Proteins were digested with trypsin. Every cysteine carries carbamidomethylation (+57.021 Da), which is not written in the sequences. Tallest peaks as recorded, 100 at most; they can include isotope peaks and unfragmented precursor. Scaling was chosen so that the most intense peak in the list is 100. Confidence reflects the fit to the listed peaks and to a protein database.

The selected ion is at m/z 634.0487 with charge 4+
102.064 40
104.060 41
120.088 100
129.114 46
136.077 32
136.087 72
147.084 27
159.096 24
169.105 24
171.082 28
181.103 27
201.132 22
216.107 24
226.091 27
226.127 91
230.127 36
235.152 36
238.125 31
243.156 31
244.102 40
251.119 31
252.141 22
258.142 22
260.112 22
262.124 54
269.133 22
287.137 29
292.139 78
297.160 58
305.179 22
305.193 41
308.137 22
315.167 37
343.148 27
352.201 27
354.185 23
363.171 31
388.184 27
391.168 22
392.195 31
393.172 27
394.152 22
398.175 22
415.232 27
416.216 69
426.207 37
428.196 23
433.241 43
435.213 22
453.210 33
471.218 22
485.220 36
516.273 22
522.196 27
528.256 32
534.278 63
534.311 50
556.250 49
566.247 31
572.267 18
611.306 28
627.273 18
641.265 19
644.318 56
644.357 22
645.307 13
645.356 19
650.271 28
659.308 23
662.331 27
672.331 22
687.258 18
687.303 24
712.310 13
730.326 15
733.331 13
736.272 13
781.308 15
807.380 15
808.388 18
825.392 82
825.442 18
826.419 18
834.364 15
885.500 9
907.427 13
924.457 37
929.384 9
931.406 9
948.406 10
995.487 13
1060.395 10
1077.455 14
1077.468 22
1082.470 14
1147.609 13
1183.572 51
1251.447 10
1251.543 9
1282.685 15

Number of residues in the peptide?
It has 25 residues.

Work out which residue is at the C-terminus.
That is lysine (K).

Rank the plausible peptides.
SSPAGAMGAMFNEVTSAVYQTQGTK (prob. 99%)

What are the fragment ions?
imm Y: 136.077
int. SAV: 258.142
y3: 305.179
b4: 343.148
int. YQT: 393.172
y4-H2O: 415.232
y4-NH3: 416.216
y4: 433.241
b6-H2O: 453.210
b6: 471.218
y5-H2O: 516.273
int. MFNE: 522.196
y5: 534.278
b8-H2O: 641.265
y6-H2O: 644.318
y6-NH3: 645.307
y6: 662.331
b9-H2O: 712.310
b9: 730.326
y7-H2O: 807.380
y7-NH3: 808.388
y7: 825.392
y8-NH3: 907.427
y8: 924.457
y17-NH3^2: 929.384
y9: 995.487
y11: 1183.572
b13: 1251.543
y12: 1282.685

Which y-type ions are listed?
y3, y4, y5, y6, y7, y8, y9, y11 and y12.

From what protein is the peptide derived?
2-oxoacid:ferredoxin oxidoreductase subunit alpha (HGK51_05280, A0ABD7CCW7, Helicobacter pylori), residues 328 to 352 (not unique: other genes encoding it, 26).

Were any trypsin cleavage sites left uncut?
Count: 0.

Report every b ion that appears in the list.
b4, b6, b9 and b13.